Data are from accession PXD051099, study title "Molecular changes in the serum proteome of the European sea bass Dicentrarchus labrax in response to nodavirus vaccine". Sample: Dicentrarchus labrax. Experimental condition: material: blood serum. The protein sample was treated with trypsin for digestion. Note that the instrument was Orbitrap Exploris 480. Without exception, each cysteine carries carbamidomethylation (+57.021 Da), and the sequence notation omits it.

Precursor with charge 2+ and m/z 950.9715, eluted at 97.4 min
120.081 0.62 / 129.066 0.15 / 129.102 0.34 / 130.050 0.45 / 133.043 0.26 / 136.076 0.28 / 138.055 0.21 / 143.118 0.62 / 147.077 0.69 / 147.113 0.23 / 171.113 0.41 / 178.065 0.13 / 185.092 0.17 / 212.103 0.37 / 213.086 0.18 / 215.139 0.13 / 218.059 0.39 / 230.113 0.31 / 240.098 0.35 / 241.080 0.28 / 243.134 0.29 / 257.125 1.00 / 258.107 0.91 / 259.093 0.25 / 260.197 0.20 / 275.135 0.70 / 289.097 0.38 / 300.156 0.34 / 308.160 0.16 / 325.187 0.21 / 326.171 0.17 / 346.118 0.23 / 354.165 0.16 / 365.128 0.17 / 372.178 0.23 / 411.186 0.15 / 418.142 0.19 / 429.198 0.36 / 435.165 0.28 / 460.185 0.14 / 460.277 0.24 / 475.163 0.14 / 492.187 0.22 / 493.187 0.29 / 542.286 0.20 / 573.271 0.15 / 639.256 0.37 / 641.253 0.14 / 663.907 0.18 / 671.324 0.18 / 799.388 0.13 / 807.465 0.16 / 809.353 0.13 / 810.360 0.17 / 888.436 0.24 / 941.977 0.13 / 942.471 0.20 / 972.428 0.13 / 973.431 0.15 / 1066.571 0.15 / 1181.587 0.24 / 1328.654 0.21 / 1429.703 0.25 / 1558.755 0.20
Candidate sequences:
1. QTIETFDMQTFVAELK: 0.99
Chemical formula: C85H133N19O28S
Precursor mass error: -0.2 ppm
Backbone bonds with an ion: 9 of 15
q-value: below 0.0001
From protein: Vitellogenin domain-containing protein (apobb.1, A0A8C4GX89)
Protein positions: 2131-2146
Neutral mass: 1899.928 Da
Order not fixed by the main ion series: Q1-T2, D7-Q9, T10-V12, A13-E14
Interpreted peaks: 120.081: imm. F, 129.102: y1-H2O+, 147.113: y1+, 212.103: b2-H2O+, 213.086: b2-NH3+, 230.113: b2+, 260.197: y2+, 300.156: int VAE, 325.187: b3-H2O+, 326.171: b3-NH3+, 460.277: y4+, 807.465: y7+, 1181.587: y10+, 1328.654: y11+, 1429.703: y12+, 1558.755: y13+